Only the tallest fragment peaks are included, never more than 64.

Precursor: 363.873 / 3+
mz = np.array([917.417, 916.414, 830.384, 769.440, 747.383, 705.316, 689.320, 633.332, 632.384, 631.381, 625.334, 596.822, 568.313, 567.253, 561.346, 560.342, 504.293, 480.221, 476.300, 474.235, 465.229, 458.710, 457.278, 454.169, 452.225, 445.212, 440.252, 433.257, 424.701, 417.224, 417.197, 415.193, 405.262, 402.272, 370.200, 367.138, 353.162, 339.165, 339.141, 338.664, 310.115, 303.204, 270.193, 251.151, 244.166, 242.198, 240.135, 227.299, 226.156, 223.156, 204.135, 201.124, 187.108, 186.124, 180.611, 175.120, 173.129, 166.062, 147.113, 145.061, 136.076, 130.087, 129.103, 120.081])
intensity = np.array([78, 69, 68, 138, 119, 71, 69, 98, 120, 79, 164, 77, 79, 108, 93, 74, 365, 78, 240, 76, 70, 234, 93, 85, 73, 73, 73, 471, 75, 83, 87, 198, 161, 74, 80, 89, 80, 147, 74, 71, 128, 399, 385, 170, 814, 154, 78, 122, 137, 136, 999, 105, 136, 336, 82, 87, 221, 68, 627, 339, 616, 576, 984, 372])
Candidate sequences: {"RIYAENVPK": "firm"}
PTMs: none | Calculated mass: 1088.5978 Da | Matched intensity: 47% | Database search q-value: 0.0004 | Precursor neutral mass: 1088.597 Da | Specificity: one end was not made by the enzyme
Fragment matches: 129.103 (y_1-H2O), 130.087 (y_1-NH3), 136.076 (imm Y), 147.113 (y_1), 226.156 (y_2-H2O), 242.198 (a_2), 244.166 (y_2), 270.193 (b_2), 405.262 (a_3), 433.257 (b_3), 440.252 (y_4-NH3), 457.278 (y_4), 476.300 (a_4), 504.293 (b_4), 568.313 (y_5-H2O), 633.332 (b_5), 747.383 (b_6)

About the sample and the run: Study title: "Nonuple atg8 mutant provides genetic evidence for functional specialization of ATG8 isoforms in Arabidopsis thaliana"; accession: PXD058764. The sample is from Arabidopsis thaliana. Conditions of this sample: strain: Col-0; material: seedlings, 7-day-old; extract: streptavidin pull-down of biotinylated proteins, on-bead trypsin digest. The digesting enzyme was trypsin. Precursors were fragmented using HCD; instrument: Orbitrap Exploris 480.